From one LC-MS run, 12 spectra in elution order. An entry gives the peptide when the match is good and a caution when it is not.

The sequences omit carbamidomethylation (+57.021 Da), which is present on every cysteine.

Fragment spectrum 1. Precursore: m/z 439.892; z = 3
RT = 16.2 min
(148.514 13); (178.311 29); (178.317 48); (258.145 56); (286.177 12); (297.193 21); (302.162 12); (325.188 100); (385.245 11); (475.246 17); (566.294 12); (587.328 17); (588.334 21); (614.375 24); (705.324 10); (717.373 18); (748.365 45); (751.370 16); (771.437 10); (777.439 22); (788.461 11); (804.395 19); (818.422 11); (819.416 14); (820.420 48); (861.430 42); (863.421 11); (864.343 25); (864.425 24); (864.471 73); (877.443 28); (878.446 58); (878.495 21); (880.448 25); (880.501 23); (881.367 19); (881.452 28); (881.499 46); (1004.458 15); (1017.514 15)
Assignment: none found

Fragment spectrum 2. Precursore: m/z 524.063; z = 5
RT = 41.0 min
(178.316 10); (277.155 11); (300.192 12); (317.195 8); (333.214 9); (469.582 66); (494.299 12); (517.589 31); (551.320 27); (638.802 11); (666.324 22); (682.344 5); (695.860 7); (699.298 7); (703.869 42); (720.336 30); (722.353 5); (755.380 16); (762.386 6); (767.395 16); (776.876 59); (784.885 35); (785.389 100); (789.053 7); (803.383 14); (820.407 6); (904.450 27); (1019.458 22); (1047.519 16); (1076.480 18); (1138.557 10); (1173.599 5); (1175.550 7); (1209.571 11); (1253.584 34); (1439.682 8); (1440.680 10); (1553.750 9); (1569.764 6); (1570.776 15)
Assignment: HVEEAQQVVHWDRQPPGVPHDR
Posterior probability: 0.60
Other candidates: none of these [0.40]
Marked peaks: 722.35 -> z(12) 2+ | 820.41 -> c(21) 3+ | 762.39 -> z(7)+H | 1440.68 -> b(12)-H2O

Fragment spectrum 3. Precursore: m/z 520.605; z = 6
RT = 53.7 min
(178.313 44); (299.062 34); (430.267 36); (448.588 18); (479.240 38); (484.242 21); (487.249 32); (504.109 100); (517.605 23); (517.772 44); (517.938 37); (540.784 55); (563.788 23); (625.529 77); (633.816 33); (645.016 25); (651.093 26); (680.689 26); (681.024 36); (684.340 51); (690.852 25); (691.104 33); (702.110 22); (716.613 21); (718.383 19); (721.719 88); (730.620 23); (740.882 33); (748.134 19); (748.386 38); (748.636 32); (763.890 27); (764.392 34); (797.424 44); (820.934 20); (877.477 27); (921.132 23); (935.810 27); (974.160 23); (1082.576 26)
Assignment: ALNDHHVYLEGTLLKPNMVTAGHACTKK
Posterior probability: 0.90
Other candidates: none
Bonds covered: 8 of 27
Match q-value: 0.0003
Protein match: Fructose-bisphosphate aldolase B (ALDOB, P05062)
Marked peaks: 487.25 -> y(9) 2+ | 479.24 -> z(9) 2+ | 763.89 -> z(14) 2+ | 680.69 -> z(19) 3+ | 718.38 -> z(20) 3+ | 484.24 -> c(8) 2+ | 540.78 -> c(9) 2+ | 633.82 -> c(11) 2+ | 684.34 -> c(12) 2+ | 740.88 -> c(13) 2+ | 797.42 -> c(14) 2+ | 645.02 -> c(17) 3+ | 721.72 -> c(19) 3+ | 517.61 -> parent-H2O 6+ | 517.77 -> parent-NH3 6+ | 517.94 -> parent-NH3 6+ M+1 | 681.02 -> z(19) 3+ M+1 | 764.39 -> z(14) 2+ M+1

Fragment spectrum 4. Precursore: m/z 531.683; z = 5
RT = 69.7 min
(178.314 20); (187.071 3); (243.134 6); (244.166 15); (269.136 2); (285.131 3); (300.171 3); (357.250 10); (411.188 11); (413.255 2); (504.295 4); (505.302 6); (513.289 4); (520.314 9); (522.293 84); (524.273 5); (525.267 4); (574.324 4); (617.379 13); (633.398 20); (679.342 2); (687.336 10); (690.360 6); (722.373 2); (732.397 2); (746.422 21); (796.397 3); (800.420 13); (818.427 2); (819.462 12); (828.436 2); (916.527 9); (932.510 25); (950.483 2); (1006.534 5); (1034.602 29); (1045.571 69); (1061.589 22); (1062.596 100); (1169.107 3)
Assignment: FRHHLGDDVVLFTTDGAHKTFLK
Posterior probability: 0.60
Other candidates: none of these [0.40]
Marked peaks: 828.44 -> c(14) 2+ | 679.34 -> c(18) 3+
Likely co-fragmented peptide: EIGELYLPK, 2+, precursor 531.30. Ions: 243.13 -> b(2) | 244.17 -> y(2) | 357.25 -> y(3) | 520.31 -> y(4) | 633.40 -> y(5) | 818.43 -> b(7) | 819.46 -> y(7)

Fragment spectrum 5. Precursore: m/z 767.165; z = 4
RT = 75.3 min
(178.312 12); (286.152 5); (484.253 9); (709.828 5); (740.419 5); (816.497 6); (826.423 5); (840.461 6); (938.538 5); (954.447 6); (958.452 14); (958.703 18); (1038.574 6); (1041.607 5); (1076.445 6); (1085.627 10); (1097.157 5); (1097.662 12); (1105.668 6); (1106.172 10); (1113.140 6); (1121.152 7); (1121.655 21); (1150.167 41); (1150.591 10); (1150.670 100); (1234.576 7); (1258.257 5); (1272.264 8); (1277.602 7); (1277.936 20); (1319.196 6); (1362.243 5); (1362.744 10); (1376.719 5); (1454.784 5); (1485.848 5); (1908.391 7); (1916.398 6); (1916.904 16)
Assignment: KVANALKEHQETIVPVTYQLSELNQGR
Posterior probability: 0.60
Other candidates: none of these [0.40]
Marked peaks: 1319.20 -> z(23) 2+ | 740.42 -> c(13) 2+ | 938.54 -> c(17) 2+ | 1362.24 -> c(24) 2+ | 1454.78 -> c(26) 2+ | 1362.74 -> c(24) 2+ M+1

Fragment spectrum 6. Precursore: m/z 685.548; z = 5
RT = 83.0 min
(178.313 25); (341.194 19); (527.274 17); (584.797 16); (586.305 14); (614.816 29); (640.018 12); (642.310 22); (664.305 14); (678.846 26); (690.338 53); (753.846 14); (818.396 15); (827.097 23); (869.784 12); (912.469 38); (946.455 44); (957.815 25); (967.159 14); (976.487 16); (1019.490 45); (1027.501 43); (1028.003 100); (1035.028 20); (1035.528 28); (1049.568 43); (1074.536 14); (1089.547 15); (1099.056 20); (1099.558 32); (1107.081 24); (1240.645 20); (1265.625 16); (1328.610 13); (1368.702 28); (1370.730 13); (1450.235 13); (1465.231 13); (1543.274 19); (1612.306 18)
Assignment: SVHWYQQKPGQAPVLVVYDDSDRPSGIPER
Posterior probability: 0.90
Other candidates: none
Bonds covered: 13 of 29
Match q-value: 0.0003
Protein match: Immunoglobulin lambda variable 3-21 (IGLV3-21, P80748)
Marked peaks: 753.85 -> y(13) 2+ | 664.31 -> z(12) 2+ | 1035.03 -> z(19) 2+ | 1099.06 -> z(20) 2+ | 827.10 -> z(23) 3+ | 869.78 -> z(24) 3+ | 912.47 -> z(25) 3+ | 640.02 -> b(17) 3+ | 341.19 -> c(3) | 527.27 -> c(4) | 690.34 -> c(5) | 818.40 -> c(6) | 946.46 -> c(7) | 586.31 -> c(9) 2+ | 614.82 -> c(10) 2+ | 678.85 -> c(11) 2+ | 1049.57 -> c(18) 2+ | 1265.63 -> c(22) 2+ | 976.49 -> c(26) 3+ | 1089.55 -> c(29) 3+ | 1328.61 -> z(12)+H | 1035.53 -> z(19) 2+ M+1 | 1099.56 -> z(20) 2+ M+1

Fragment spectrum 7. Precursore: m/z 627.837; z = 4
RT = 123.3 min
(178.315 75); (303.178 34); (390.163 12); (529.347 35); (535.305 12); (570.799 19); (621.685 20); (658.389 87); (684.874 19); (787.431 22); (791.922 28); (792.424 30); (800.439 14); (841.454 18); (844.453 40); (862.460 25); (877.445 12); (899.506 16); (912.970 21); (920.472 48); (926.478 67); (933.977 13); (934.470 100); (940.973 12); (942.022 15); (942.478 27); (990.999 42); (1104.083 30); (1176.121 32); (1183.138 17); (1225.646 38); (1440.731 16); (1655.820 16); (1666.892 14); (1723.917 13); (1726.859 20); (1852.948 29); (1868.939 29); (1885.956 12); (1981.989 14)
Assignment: ERLIEEGVDVPEGLAVDWIGRR
Posterior probability: 0.90
Other candidates: none
Bonds covered: 10 of 21
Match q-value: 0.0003
Protein match: Pro-epidermal growth factor (EGF, P01133)
Marked peaks: 684.87 -> y(12) 2+ | 791.92 -> y(14) 2+ | 841.45 -> y(15) 2+ | 535.31 -> z(9) 2+ | 991.00 -> z(18) 2+ | 1104.08 -> z(20) 2+ | 570.80 -> b(10) 2+ | 303.18 -> c(2) | 529.35 -> c(4) | 658.39 -> c(5) | 787.43 -> c(6) | 844.45 -> c(7) | 1440.73 -> c(13) | 1723.92 -> c(16) | 862.46 -> c(16) 2+ | 1176.12 -> c(21) 2+ | 1666.89 -> z(15)+H | 1852.95 -> z(17)+H | 1981.99 -> z(18)+H | 792.42 -> y(14) 2+ M+1

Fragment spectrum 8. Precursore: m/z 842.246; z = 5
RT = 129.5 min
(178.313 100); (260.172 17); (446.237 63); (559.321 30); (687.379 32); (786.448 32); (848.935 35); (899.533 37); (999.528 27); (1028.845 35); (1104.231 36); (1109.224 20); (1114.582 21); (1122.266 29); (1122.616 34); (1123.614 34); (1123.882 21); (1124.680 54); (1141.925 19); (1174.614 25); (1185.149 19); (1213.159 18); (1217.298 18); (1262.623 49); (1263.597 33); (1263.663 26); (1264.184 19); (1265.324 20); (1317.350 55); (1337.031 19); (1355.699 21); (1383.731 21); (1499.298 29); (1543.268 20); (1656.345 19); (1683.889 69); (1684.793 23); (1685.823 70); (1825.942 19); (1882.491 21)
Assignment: KNADLQVLKPEPELVYEDLRGSVTFHCALGPEVANVAK
Posterior probability: 0.90
Other candidates: none
Bonds covered: 11 of 37
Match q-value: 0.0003
Protein match: Polymeric immunoglobulin receptor (PIGR, P01833)
Marked peaks: 848.94 -> z(16) 2+ | 1028.85 -> z(28) 3+ | 1174.61 -> z(32) 3+ | 1217.30 -> z(33) 3+ | 260.17 -> c(2) | 446.24 -> c(4) | 559.32 -> c(5) | 687.38 -> c(6) | 786.45 -> c(7) | 899.53 -> c(8) | 1124.68 -> c(10) | 1213.16 -> c(21) 2+ | 999.53 -> c(26) 3+ | 1265.32 -> c(34) 3+

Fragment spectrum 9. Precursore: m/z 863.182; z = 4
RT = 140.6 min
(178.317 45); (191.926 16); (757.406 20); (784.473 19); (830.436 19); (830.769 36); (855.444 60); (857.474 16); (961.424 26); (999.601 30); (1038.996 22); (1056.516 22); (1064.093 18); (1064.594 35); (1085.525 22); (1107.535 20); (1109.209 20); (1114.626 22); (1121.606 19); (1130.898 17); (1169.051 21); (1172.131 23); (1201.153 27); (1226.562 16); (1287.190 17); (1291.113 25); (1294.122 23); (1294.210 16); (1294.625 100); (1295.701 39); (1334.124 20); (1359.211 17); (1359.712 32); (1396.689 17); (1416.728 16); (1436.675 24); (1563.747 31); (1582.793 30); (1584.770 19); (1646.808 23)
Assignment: LVPGPVFGSKDNFHGLAIFLDTYPNDETTER
Posterior probability: 0.90
Other candidates: none
Bonds covered: 11 of 30
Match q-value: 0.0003
Protein match: Vesicular integral-membrane protein VIP36 (LMAN2, Q12907)
Marked peaks: 961.42 -> y(8) | 1169.05 -> z(20) 2+ | 1226.56 -> z(21) 2+ | 1334.12 -> z(23) 2+ | 1107.54 -> z(30) 3+ | 830.44 -> b(23) 3+ | 784.47 -> c(8) | 999.60 -> c(10) | 1114.63 -> c(11) | 1064.09 -> c(20) 2+ | 1121.61 -> c(21) 2+ | 1172.13 -> c(22) 2+ | 1359.21 -> c(25) 2+ | 1416.73 -> c(26) 2+ | 1646.81 -> c(30) 2+ | 830.77 -> b(23) 3+ M+1 | 1064.59 -> c(20) 2+ M+1 | 1359.71 -> c(25) 2+ M+1

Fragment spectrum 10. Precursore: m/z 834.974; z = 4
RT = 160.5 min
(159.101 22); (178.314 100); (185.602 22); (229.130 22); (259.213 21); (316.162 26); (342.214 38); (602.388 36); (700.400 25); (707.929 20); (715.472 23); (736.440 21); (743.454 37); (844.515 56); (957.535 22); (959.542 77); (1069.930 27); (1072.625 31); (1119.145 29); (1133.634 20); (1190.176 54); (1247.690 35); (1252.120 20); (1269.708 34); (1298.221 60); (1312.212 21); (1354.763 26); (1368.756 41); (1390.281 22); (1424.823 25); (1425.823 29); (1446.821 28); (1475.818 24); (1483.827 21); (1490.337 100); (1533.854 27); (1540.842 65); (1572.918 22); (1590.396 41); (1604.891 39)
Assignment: LKELTLEDLKITGTM[Oxidation]PPLPLEATGLALSSLR
Posterior probability: 0.99
Other candidates: none
Bonds covered: 21 of 30
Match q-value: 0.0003
Protein match: Monocyte differentiation antigen CD14 (CD14, P08571)
Marked peaks: 1483.83 -> y(28) 2+ | 159.10 -> z(1) | 743.45 -> z(7) | 1424.82 -> z(14) | 1133.63 -> z(22) 2+ | 1190.18 -> z(23) 2+ | 1247.69 -> z(24) 2+ | 1312.21 -> z(25) 2+ | 1368.76 -> z(26) 2+ | 1475.82 -> z(28) 2+ | 1069.93 -> z(30) 3+ | 259.21 -> c(2) | 602.39 -> c(5) | 715.47 -> c(6) | 844.52 -> c(7) | 959.54 -> c(8) | 1072.63 -> c(9) | 707.93 -> c(12) 2+ | 736.44 -> c(13) 2+ | 1572.92 -> c(14) | 957.54 -> c(17) 2+ | 1119.15 -> c(20) 2+ | 1269.71 -> c(23) 2+ | 1298.22 -> c(24) 2+ | 1354.76 -> c(25) 2+ | 1390.28 -> c(26) 2+ | 1446.82 -> c(27) 2+ | 1490.34 -> c(28) 2+ | 1533.85 -> c(29) 2+ | 1590.40 -> c(30) 2+ | 1425.82 -> z(14)+H

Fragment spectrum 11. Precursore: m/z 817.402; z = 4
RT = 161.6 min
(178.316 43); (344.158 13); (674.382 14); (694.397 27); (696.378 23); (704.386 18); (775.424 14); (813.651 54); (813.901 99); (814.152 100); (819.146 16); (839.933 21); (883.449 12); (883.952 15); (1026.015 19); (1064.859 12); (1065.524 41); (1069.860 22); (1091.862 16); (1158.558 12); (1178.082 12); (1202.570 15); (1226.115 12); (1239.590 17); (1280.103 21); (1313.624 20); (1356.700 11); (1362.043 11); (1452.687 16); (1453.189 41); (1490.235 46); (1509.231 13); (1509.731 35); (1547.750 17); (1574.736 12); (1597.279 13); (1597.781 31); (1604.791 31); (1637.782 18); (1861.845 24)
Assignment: FALLM[Oxidation]TNCYATPSSNATDPLKYFIIQDR
Posterior probability: 0.55
Other candidates: none of these [0.45]
Marked peaks: 704.39 -> y(11) 2+ | 775.42 -> z(6) | 696.38 -> z(11) 2+

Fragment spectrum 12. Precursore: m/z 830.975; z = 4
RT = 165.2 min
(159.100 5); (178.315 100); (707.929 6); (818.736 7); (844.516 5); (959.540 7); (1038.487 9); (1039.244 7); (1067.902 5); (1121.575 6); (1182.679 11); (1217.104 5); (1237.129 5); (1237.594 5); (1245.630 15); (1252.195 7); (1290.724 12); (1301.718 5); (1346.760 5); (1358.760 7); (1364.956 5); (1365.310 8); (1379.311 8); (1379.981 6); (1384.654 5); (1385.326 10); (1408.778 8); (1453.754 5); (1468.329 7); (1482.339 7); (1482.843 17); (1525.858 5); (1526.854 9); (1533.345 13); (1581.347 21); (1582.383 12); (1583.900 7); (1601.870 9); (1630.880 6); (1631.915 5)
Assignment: LKELTLEDLKITGTMPPLPLEATGLALSSLR
Posterior probability: 0.60
Other candidates: none of these [0.40]
Marked peaks: 159.10 -> z(1) | 844.52 -> c(7) | 959.54 -> c(8) | 707.93 -> c(12) 2+ | 1346.76 -> c(25) 2+ | 1482.34 -> c(28) 2+ | 1525.86 -> c(29) 2+ | 1582.38 -> c(30) 2+ | 1482.84 -> c(28) 2+ M+1

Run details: Sample source (organism): Homo sapiens. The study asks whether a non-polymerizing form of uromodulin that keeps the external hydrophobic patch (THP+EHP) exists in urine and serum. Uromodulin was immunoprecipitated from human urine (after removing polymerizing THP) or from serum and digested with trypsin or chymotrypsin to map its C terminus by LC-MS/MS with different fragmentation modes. Sample details: method: Orbitrap Fusion Lumos, trypsin digest, EThcD. Cleaved with trypsin. Ion dissociation was performed by EThcD.